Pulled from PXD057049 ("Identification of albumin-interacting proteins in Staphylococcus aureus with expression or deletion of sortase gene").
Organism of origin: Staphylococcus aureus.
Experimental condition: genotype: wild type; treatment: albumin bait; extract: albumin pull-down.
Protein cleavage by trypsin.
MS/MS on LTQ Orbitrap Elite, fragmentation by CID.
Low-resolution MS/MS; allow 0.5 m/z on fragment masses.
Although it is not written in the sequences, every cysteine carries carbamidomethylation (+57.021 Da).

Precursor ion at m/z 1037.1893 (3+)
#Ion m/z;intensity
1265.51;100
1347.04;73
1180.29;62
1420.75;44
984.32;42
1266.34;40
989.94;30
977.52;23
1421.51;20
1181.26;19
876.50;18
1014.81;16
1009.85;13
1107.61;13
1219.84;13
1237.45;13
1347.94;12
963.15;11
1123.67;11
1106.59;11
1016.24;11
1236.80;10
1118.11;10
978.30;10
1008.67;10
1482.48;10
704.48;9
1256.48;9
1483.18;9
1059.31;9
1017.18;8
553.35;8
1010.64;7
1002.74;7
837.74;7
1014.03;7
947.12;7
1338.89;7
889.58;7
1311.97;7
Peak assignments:
y24²⁺ 1265.51
y25²⁺ 1347.04
y22²⁺ 1180.29
y27³⁺ 989.94
y10 977.52
y9 876.50
y12 1219.84
y11 1106.59
y23²⁺ 1236.80
b28²⁺ 1482.48
y7 704.48
b11 or y24-H2O²⁺ 1256.48
a5 553.35
b18²⁺ 1002.74
b16²⁺ 889.58
Top candidate: AAQM(ox)YGINEVYLISHALLETGN(deam)GTSQLAK
Assignment confidence: 85%
Other candidates: something unlisted (15%)
Molecular formula: C136H217N35O46S
Precursor error: +0.7 ppm
Intensity explained: 52%
Cleavages seen: 12 of 28
Precursor neutral mass: 3108.546 Da